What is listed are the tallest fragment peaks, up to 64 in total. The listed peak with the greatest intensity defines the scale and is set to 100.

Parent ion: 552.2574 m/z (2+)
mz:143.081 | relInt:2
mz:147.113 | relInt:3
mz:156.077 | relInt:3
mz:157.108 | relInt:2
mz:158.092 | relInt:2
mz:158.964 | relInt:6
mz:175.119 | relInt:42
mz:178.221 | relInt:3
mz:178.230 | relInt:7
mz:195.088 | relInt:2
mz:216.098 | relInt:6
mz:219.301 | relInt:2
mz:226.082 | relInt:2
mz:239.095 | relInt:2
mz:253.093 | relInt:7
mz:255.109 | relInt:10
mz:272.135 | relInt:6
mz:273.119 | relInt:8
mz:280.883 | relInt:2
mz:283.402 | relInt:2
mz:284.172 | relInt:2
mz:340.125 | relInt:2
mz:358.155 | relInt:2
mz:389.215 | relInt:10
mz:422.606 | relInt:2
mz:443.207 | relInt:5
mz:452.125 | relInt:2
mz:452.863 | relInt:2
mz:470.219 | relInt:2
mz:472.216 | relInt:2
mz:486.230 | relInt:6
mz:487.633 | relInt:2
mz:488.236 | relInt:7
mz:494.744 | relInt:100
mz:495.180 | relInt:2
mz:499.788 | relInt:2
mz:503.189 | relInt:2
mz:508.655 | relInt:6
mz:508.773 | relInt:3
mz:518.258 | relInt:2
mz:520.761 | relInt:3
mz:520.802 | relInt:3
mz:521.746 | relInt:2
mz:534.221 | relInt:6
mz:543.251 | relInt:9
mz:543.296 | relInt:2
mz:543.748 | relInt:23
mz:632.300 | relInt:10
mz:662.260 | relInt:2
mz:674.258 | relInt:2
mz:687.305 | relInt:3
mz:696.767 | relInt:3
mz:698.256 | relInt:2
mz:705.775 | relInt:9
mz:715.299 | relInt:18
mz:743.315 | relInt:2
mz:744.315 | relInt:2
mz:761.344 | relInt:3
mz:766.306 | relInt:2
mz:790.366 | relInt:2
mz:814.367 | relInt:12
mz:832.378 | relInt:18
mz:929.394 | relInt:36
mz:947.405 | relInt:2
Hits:
1) DRAENEVDR (prob. 99%)
Calculated monoisotopic mass: 1102.5003 Da; Error: -0.1 ppm; Intensity explained: 72%; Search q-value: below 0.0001; Protein match: Bromodomain-containing protein 7 (Brd7, O88665); Position in protein: 95-103; Protein's organism: Mus musculus; Measured neutral mass: 1102.500 Da; Residues the ladder does not order: none
Marked peaks:
157.108: y1-H2O
158.092: y1-NH3
175.119: y1
255.109: b2-NH3
272.135: b2
273.119: y2-NH3
358.155: b6++
389.215: y3
472.216: b4
486.230: y8-NH3++
494.744: y8++
518.258: y4
543.251: precursor-H2O++
543.748: precursor-NH3++
632.300: y5
687.305: a6
715.299: b6
744.315: y6-NH3
761.344: y6
814.367: b7
832.378: y7
929.394: b8

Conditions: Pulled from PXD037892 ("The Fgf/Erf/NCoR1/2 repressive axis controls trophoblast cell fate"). Source organism: Mus musculus. Recorded for this sample: strain: TSGFP trophoblast stem cell line; material: trophoblast stem cells; genotype: Tbl1x-3xFlag overexpression; treatment: PD0325901; dose: 3 µM; extract: anti-FLAG co-immunoprecipitation of nuclear extract, on-bead digest; method: Orbitrap Fusion Lumos. Digested with trypsin. The fragmentation method was HCD.